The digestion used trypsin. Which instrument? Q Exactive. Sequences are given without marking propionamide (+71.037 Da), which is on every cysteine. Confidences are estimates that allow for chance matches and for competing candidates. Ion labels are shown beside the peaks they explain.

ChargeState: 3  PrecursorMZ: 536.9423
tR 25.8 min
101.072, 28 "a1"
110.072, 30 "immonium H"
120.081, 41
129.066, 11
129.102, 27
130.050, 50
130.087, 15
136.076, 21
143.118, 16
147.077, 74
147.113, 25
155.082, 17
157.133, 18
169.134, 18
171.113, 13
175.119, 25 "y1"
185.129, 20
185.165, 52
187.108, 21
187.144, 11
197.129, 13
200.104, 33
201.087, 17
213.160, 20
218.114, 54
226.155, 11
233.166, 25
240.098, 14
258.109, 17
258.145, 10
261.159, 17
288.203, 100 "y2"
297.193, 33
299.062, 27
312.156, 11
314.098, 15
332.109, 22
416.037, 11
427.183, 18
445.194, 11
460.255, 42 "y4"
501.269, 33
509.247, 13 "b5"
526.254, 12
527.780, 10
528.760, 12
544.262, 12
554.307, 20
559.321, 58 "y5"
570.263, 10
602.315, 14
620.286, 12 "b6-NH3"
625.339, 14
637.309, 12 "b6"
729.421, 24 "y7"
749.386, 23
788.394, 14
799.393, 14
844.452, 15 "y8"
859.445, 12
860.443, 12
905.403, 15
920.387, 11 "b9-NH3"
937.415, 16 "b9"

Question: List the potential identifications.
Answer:
- QGHSVQQDGLVGDLR [99%]